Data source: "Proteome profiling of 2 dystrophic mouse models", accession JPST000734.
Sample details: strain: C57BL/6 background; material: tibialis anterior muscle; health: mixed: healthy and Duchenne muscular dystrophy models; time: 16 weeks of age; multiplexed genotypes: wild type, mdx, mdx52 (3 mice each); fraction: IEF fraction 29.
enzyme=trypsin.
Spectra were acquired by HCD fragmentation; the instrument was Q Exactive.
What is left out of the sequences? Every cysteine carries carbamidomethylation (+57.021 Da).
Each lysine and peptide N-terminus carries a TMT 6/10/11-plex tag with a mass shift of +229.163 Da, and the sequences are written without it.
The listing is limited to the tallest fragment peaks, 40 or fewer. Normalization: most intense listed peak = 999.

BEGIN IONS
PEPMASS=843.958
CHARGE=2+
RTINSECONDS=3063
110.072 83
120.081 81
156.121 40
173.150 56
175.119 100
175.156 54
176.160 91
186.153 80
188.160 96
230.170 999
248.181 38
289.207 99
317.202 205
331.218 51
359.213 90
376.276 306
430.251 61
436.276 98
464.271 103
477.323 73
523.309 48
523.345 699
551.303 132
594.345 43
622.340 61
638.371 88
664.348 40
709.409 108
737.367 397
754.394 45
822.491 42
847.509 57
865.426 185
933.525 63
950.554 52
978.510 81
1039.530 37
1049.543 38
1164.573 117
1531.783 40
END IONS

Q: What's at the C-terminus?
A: K, lysine.

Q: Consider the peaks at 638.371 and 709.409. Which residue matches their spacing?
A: Between the peaks lies a gap of 71.038, matching alanine (A), for which the residue mass is 71.037.

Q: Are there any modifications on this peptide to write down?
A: No, none to report.

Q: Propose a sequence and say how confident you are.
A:
* SFSADQIADFK [0.99]

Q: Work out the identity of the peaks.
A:
- 120.08: F immonium
- 230.17: cleaved tag
- 289.21: a1
- 317.20: b1
- 376.28: y1
- 436.28: a2
- 464.27: b2
- 523.31: a3
- 523.35: y2
- 551.30: b3
- 594.35: a4
- 622.34: b4
- 638.37: y3
- 709.41: y4
- 737.37: b5
- 822.49: y5
- 865.43: b6
- 933.53: y6-NH3
- 950.55: y6
- 978.51: b7
- 1049.54: b8
- 1164.57: b9

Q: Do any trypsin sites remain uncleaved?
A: The peptide contains none.

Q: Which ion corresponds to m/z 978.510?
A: The annotation at m/z 978.510 is b7, which stands for the first 7 residues (SFSADQI), charge 1+.

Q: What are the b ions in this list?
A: b1, b2, b3, b4, b5, b6, b7, b8 and b9.

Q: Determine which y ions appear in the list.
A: y1, y2, y3, y4, y5 and y6.